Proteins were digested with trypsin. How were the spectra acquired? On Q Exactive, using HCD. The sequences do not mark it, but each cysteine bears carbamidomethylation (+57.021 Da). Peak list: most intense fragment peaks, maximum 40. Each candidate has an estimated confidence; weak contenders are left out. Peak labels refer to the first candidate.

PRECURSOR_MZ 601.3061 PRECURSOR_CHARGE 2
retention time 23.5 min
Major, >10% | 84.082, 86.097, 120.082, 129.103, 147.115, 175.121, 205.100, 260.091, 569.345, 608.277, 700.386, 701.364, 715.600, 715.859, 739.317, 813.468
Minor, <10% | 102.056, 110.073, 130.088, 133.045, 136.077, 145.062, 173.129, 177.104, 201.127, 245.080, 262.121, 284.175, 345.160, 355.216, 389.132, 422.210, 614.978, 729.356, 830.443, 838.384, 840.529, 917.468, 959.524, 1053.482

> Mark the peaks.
[(147.115, "y1 +K"), (284.175, "y2 +H"), (355.216, "y3 +A"), (569.345, "y5 +TL"), (700.386, "y6 +M"), (813.468, "y7 +L"), (145.062, "b2 +SG"), (260.091, "b3 +D"), (389.132, "b4 +E"), (129.103, "y1-H2O"), (130.088, "y1-NH3"), (84.082, "imm K-NH3"), (86.097, "imm L/I"), (102.056, "imm E"), (110.073, "imm H")]

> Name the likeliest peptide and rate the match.
SGDELMTLAHK (confidence 99%)

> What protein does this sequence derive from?
Serine-threonine kinase receptor-associated protein (STRAP, Q9Y3F4), residues 90 to 100.

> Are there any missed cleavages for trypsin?
No site was missed.

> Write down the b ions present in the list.
b2, b3 and b4.